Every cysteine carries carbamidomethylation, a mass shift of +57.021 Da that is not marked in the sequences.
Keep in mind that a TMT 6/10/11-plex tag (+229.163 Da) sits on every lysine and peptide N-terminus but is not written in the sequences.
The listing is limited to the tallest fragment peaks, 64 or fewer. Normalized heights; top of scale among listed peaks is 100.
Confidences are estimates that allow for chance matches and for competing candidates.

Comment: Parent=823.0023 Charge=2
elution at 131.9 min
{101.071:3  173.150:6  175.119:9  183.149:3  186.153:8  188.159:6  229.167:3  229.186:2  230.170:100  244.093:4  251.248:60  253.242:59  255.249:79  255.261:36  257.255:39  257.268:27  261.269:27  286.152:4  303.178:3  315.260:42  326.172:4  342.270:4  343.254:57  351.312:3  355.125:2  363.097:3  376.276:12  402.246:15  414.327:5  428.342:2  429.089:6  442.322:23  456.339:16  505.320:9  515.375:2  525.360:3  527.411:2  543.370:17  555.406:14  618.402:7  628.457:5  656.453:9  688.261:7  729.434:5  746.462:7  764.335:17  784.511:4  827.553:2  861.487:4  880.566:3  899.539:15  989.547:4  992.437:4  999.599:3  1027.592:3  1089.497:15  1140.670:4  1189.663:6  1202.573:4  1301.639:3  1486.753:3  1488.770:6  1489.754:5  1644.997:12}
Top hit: ILSLQDQLEK, confident, 99%
Modified residues: only the fixed ones
Calculated monoisotopic mass: 1643.9864 Da
Mass error: +2.2 ppm
Intensity explained: 40%
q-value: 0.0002
Stretches of unproven order: none
Fragment matches:
{101.071:3(imm(Q))  173.150:6(none)  175.119:9(none)  183.149:3(none)  186.153:8(none)  188.159:6(none)  229.167:3(none)  229.186:2(none)  230.170:100(whole tag)  244.093:4(none)  251.248:60(none)  253.242:59(none)  255.249:79(none)  255.261:36(none)  257.255:39(none)  257.268:27(none)  261.269:27(none)  286.152:4(none)  303.178:3(none)  315.260:42(a1)  326.172:4(none)  342.270:4(none)  343.254:57(b1)  351.312:3(none)  355.125:2(none)  363.097:3(none)  376.276:12(y1)  402.246:15(none)  414.327:5(none)  428.342:2(a2)  429.089:6(none)  442.322:23(none)  456.339:16(b2)  505.320:9(y2)  515.375:2(a3)  525.360:3(b3-H2O)  527.411:2(none)  543.370:17(b3)  555.406:14(none)  618.402:7(y3)  628.457:5(a4)  656.453:9(b4)  688.261:7(none)  729.434:5(y4-NH3)  746.462:7(y4)  764.335:17(none)  784.511:4(b5)  827.553:2(none)  861.487:4(y5)  880.566:3(none)  899.539:15(b6)  989.547:4(y6)  992.437:4(none)  999.599:3(a7)  1027.592:3(b7)  1089.497:15(none)  1140.670:4(b8)  1189.663:6(y8)  1202.573:4(none)  1301.639:3(none)  1486.753:3(none)  1488.770:6(none)  1489.754:5(none)  1644.997:12(precursor)}

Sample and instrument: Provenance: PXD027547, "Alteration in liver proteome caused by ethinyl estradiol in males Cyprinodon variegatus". The analysed material came from Cyprinodon variegatus. The sample: run type: fraction series; material: liver; sex: male; TMT mix: 5 ethinyl estradiol 100 ng/L pools and 5 solvent control (DMSO) pools; time: 7 days exposure. Digested with trypsin. Mass spectrometer used: LTQ Orbitrap Elite.